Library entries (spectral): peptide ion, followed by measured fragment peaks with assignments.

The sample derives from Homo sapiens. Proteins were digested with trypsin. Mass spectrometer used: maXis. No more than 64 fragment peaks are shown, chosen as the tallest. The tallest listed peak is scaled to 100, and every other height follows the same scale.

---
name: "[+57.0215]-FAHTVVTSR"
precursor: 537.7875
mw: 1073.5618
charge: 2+
data:
  221.085: 2
  248.140: 9  # a2
  276.137: 3  # b2
  280.129: 2
  302.160: 2
  310.154: 2  # internal-AHT
  346.174: 2  # y3-NH3
  352.178: 2
  355.210: 2
  391.395: 2
  391.825: 2
  396.166: 3
  415.195: 2
  437.253: 3  # internal-HTVV
  440.745: 3
  441.180: 3
  458.251: 2
  462.268: 16  # y4
  469.921: 2
  483.240: 2
  496.231: 3  # b4-H2O
  500.766: 2
  514.240: 2  # b4
  520.284: 3
  522.760: 2
  539.504: 3
  561.337: 37  # y5
  565.288: 2
  581.319: 2
  584.287: 2
  589.313: 2
  614.319: 2
  619.346: 3
  625.336: 3
  629.350: 2
  633.292: 2
  644.365: 4  # y6-H2O
  662.383: 82  # y6
  672.367: 8
  677.330: 4
  721.360: 3
  725.373: 2
  755.441: 2
  781.439: 36  # y7-H2O
  782.432: 6
  784.428: 3
  799.442: 100  # y7
  825.376: 9
  833.411: 2
  839.398: 3
  852.461: 20  # y8-H2O
  870.484: 14  # y8
  871.576: 2
  880.472: 3
  905.419: 5
  927.481: 2
  935.454: 3
  1011.543: 7
  1029.521: 9
  1056.564: 14
  1075.566: 25
  1077.559: 24
  1305.668: 4
  1435.736: 4
P(correct): 85%